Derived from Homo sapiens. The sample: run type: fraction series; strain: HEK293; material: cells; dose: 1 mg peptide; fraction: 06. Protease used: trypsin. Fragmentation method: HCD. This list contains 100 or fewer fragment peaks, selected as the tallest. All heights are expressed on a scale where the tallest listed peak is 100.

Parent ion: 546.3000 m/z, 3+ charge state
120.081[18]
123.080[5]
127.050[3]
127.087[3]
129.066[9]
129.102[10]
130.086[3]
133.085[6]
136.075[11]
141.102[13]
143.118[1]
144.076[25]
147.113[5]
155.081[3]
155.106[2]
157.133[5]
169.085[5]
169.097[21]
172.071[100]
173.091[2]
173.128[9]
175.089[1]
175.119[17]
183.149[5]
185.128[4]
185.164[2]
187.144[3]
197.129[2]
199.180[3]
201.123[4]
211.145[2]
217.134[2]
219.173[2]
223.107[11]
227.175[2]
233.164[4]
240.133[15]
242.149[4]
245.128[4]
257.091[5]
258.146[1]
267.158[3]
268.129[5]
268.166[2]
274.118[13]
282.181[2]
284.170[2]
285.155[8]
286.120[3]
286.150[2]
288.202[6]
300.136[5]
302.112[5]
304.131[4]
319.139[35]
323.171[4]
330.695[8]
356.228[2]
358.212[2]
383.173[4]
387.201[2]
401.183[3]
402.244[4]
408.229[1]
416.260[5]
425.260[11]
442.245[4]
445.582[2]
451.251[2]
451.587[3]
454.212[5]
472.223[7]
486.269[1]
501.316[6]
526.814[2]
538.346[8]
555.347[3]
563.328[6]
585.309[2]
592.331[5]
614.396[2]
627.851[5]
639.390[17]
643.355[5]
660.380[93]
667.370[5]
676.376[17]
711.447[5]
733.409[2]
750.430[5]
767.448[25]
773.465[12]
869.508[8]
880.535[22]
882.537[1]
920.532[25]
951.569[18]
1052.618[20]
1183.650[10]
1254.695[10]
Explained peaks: y1 +R (175.119), y2 +L (288.202), y3 +H (425.260), y4 +L (538.346), y5 +T (639.390), y6 +Q (767.448), y7 +L (880.535), y8 +A (951.569), y9 +T (1052.618), y9(2+) (526.814), y10 +M (1183.650), y10(2+) (592.331), y11 +A (1254.695), y11(2+) (627.851), y12(2+) +P (676.376), y12(3+) (451.251), b1 +[+43.0058]-Q (172.071), b2 +L (285.155), y6-NH3 (750.430), y12-H2O(2+) (667.370), b2-NH3 (268.129), a1 (144.076), int LPA (282.181), int AMT-H2O (286.120), int PAM (300.136), int AMT (304.131), int PAMT (401.183), int PAMTA (472.223), int PAMTAL (585.309), y12(3+)+i (451.587)
Top hit: [+43.0058]-QLPAMTALQTLHLR selected as M+1 (fairly high)
Matched intensity: 43%
Backbone bonds with an ion: 13 of 13
Protein match: Protein flightless-1 homolog (FLII, Q13045)
Protein positions: 193-206